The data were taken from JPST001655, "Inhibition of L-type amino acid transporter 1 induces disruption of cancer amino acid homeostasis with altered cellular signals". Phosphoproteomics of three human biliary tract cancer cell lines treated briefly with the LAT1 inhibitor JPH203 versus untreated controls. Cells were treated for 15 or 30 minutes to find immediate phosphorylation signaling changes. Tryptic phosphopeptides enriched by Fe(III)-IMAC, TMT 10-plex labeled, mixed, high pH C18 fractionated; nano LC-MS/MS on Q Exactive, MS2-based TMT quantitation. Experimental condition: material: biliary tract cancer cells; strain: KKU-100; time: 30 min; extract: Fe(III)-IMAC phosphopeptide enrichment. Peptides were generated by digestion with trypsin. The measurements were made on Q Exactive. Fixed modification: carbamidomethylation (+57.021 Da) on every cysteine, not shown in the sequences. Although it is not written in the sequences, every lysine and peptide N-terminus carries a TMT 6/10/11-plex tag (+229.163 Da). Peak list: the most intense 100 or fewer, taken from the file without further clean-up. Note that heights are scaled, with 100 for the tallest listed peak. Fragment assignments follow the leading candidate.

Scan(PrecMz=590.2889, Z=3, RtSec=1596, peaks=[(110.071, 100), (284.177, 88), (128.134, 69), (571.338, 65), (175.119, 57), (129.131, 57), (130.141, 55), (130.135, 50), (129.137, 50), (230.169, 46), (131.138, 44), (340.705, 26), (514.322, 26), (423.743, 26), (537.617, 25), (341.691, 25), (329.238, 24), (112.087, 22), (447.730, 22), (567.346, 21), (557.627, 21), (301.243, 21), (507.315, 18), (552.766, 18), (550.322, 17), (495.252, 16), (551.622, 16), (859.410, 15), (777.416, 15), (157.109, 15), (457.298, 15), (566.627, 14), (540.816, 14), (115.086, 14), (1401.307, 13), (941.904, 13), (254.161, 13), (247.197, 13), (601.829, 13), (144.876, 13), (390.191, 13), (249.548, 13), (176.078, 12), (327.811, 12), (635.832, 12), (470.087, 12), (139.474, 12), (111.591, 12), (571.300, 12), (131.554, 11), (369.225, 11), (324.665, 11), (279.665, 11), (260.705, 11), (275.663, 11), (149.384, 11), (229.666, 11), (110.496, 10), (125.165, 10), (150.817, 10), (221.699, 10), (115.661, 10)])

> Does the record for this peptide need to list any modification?
Yes - phosphorylation on S6.

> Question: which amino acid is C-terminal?
Arginine (R).

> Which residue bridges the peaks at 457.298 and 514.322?
A difference of 57.024 is observed; it matches glycine (G), residue mass 57.021.

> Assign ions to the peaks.
175.119 -> y1 +R, 567.346 -> y4 +HRV, 284.177 -> y4++, 341.691 -> y5++ +D, 447.730 -> y7++ +PD, 329.238 -> b1 +V, 457.298 -> b2 +Q, 514.322 -> b3 +G, 571.338 -> b4 +G, 157.109 -> y1-H2O, 550.322 -> y4-NH3, 275.663 -> y4-NH3++, 777.416 -> b6-H3PO4, 495.252 -> b8-H3PO4++, 552.766 -> b9-H3PO4++, 301.243 -> a1, 557.627 -> parent-H3PO4+++, 110.071 -> immonium H, 112.087 -> immonium R-NH3, 230.169 -> whole tag, 128.134 -> reporter ion, 129.131 -> reporter ion, 129.137 -> reporter ion, 130.135 -> reporter ion, 130.141 -> reporter ion, 131.138 -> reporter ion

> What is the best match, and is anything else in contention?
VQGGHS(+79.97)PDDHRVR - firm, 99%

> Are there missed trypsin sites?
No cut occurred after R11, so the count is 1.

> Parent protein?
BCLAF1 and THRAP3 family member 3 (BCLAF3, A2AJT9), residues 134 to 146.